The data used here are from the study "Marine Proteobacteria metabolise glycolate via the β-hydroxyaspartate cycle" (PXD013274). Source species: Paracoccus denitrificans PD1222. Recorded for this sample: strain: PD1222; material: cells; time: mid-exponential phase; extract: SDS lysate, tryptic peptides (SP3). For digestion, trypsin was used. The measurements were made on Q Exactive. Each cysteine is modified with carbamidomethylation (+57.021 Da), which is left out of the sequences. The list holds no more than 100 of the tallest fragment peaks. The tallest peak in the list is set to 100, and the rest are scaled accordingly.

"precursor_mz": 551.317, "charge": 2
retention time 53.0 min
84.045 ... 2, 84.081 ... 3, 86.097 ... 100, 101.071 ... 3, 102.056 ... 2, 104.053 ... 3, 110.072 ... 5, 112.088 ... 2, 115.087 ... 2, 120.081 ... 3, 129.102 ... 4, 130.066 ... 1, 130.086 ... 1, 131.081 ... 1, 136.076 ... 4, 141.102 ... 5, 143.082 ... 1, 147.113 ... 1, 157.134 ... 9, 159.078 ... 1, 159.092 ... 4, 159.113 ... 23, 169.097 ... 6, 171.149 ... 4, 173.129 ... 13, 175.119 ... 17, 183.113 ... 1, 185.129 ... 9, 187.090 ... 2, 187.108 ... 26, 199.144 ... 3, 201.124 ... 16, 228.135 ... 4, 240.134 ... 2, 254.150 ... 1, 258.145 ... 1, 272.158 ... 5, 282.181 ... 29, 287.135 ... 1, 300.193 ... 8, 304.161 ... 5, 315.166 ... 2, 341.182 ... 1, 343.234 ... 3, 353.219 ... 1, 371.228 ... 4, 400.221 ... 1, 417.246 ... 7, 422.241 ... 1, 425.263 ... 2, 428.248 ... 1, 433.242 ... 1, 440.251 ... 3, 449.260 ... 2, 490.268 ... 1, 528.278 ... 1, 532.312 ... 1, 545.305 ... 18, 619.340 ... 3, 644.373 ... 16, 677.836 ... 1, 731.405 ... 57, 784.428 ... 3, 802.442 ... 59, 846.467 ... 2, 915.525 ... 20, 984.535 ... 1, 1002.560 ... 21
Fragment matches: 175.12 y1 +R, 304.16 y2 +E, 417.25 y3 +I, 545.31 y4 +Q, 644.37 y5 +V, 731.41 y6 +S, 802.44 y7 +A, 915.53 y8 +L, 1002.56 y9 +S, 187.11 b2 +VS, 300.19 b3 +L, 371.23 b4 +A, 287.14 y2-NH3, 400.22 y3-NH3, 528.28 y4-NH3, 784.43 y7-H2O, 449.26 y8-H2O++, 169.10 b2-H2O, 282.18 b3-H2O, 353.22 b4-H2O, 440.25 b5-H2O, 159.11 a2, 343.23 a4, 131.08 internal AS-CO, 157.13 internal LA-CO, 159.08 internal AS, 173.13 internal SL-CO, 183.11 internal SL-H2O, 185.13 internal LA, 201.12 internal SL, 228.14 internal VQ, 240.13 internal ASV-H2O, 254.15 internal SLA-H2O, 258.15 internal ASV, 272.16 internal SLA, 315.17 internal SVQ, 428.25 internal SVQI, 84.05 imm E-H2O, 86.10 imm L/I, 101.07 imm Q, 102.06 imm E, 112.09 imm R-NH3
Proposed sequence: VSLASVQIER 0.99
Formula: C47H84N14O16; Calculated monoisotopic mass: 1100.6190 Da; Matched intensity: 89%; Cleavages seen: 9 of 9; Taxon: Paracoccus denitrificans; Measured neutral mass: 1100.619 Da; Residues the ladder does not order: none